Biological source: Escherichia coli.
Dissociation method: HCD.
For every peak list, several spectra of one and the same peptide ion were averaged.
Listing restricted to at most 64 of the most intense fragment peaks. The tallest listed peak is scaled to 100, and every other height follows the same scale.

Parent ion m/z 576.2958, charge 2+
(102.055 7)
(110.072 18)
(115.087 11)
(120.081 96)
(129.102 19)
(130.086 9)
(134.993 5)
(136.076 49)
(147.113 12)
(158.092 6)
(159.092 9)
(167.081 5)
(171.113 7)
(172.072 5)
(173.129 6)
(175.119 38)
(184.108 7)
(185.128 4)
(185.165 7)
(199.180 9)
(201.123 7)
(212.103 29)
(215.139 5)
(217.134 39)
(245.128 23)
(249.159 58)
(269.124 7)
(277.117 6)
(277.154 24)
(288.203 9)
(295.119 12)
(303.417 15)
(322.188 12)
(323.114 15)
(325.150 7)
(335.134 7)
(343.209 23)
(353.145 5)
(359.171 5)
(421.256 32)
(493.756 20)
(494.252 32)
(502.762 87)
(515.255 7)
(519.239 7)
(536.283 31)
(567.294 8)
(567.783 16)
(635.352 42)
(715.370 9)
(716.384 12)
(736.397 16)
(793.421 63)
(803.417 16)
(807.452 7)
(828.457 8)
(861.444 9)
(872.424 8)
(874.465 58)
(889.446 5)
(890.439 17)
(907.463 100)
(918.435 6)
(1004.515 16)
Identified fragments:
  120.081 F immonium
  158.092 y1-NH3+
  172.072 internal NG
  173.129 internal TV-CO
  175.119 y1+
  184.108 internal PN-CO
  201.123 internal TV
  212.103 internal PN
  217.134 a2+
  245.128 b2+
  269.124 internal PNG
  322.188 y2+
  359.171 b3+
  421.256 y3+
  493.756 y9-H2O++
  494.252 y9-NH3++
  502.762 y9++
  536.283 y4+
  567.294 parent-H2O++
  567.783 parent-NH3++
  635.352 y5+
  736.397 y6+
  793.421 y7+
  889.446 y8-H2O+
  890.439 y8-NH3+
  907.463 y8+
  1004.515 y9+
Candidates:
  FPNGTVDVFR (0.99)
Modified residues: none
Chemical formula: C53H78N14O15
Theoretical neutral mass: 1150.5771 Da
Matched intensity: 60%
Backbone bonds with an ion: 9 of 9